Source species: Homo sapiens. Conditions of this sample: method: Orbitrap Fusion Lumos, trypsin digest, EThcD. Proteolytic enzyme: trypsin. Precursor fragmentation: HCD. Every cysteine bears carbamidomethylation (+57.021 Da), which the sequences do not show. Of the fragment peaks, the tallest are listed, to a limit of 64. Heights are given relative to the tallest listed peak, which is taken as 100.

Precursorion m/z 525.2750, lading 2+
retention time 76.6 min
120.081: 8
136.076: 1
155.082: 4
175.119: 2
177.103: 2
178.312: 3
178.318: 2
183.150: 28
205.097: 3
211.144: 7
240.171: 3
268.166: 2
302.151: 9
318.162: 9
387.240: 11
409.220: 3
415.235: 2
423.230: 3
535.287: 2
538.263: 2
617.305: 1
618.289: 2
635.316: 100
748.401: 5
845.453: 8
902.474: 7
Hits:
- FGPIPEFSR, probability 0.99
Modifications: none; Formula: C50H72N12O13; Matched intensity: 95%; Bond coverage: 7 of 8; Protein: Lambda-crystallin homolog (CRYL1, Q9Y2S2); Position in protein: 266-274; Species: Homo sapiens; Peptide ends: one end was not made by the enzyme; Order not shown by the fragments: F7-S8
Fragment annotation:
y1: 175.119
y3: 409.220
y4: 538.263
y5: 635.316
y5^2: 318.162
y6: 748.401
y7: 845.453
y7^2: 423.230
y8: 902.474
b2: 205.097
b3: 302.151
b4: 415.235
y5-H2O: 617.305
y5-NH3: 618.289
a2: 177.103
a4: 387.240
internal GP: 155.082
internal PI-CO: 183.150
internal PI: 211.144
internal GPI: 268.166
imm. F: 120.081